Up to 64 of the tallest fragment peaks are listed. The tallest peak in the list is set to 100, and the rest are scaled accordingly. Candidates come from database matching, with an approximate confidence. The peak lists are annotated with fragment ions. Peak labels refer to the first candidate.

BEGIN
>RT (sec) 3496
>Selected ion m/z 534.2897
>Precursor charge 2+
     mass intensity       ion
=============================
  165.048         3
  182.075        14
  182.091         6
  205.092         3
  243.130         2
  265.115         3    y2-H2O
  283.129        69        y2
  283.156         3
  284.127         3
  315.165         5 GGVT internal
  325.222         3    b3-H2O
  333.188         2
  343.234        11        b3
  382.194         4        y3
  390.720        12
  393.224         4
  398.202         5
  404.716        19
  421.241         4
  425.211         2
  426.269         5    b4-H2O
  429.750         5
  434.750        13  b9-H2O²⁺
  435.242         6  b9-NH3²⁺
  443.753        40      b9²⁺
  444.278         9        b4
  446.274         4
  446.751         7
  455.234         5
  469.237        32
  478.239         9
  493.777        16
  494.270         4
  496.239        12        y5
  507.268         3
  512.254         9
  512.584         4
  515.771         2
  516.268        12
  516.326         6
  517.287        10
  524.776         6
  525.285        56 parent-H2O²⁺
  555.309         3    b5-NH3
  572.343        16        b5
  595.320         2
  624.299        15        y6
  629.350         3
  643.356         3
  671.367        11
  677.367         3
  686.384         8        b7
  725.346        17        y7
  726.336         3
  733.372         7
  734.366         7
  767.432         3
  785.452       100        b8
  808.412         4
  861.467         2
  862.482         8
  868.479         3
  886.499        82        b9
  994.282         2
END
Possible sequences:
* KTLTQGGVTY (secure, 99%)
Mods: none; Elemental formula: C47H78N12O16; Error: -1.0 ppm; Intensity explained: 63%; Protein match: Four and a half LIM domains protein 3 (FHL3, Q13643); Protein's organism: Homo sapiens; Stretches of unproven order: K1-L3

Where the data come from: Sample from Homo sapiens. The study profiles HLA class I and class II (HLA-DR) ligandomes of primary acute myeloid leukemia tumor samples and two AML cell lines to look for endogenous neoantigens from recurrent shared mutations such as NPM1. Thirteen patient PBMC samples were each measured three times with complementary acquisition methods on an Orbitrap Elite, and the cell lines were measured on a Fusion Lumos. No protease was used to prepare these peptides. The experiment used CID for fragmentation.